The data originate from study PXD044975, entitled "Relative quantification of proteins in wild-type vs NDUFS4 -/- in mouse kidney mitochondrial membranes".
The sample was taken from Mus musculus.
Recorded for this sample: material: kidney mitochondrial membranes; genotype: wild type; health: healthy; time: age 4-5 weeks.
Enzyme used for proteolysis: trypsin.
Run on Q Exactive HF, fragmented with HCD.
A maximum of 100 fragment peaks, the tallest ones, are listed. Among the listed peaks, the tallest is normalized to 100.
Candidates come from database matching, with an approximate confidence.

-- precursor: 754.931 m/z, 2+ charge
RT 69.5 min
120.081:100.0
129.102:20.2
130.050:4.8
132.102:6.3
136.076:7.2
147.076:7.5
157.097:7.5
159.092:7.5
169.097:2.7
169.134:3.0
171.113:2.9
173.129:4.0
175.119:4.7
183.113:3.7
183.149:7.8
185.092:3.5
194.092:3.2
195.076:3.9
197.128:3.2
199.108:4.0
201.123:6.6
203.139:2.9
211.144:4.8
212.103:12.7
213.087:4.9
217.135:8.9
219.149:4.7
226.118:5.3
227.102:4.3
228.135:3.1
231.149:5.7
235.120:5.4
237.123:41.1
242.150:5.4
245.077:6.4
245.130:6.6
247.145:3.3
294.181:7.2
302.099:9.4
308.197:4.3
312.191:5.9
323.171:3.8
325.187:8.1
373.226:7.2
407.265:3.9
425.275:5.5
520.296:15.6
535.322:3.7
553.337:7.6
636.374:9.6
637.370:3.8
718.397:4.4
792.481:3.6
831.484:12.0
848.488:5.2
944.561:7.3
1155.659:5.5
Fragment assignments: 237.123 y2 +FA | 373.226 b3 +KML | 520.296 b4 +F | 718.397 b6 +PT | 831.484 b7 +L | 944.561 b8 +L | 1155.659 b10-H2O | 171.113 PT-CO internal | 173.129 TV-CO internal | 183.113 TV-H2O internal | 199.108 PT internal | 201.123 TV internal | 219.149 VF-CO internal | 242.150 LQ internal | 245.130 ML internal | 247.145 VF internal | 294.181 PTL-H2O internal | 312.191 PTL internal | 425.275 PTLL internal | 553.337 PTLLQ internal | 120.081 immonium F
Proposed sequence: KMLFPTLLQTVFA [high, 99%]
Formula: C73H117N15O17S; Calculated mass: 1507.8473 Da; Bonds covered: 6 of 12; Protein match: Transmembrane protein 126A (Tmem126a, Q9D8Y1); Position in protein: 159-171; Species: Mus musculus; Neutral mass: 1507.847 Da; Residues the ladder does not order: K1-L3, P5-T6, Q9-V11, F12-A13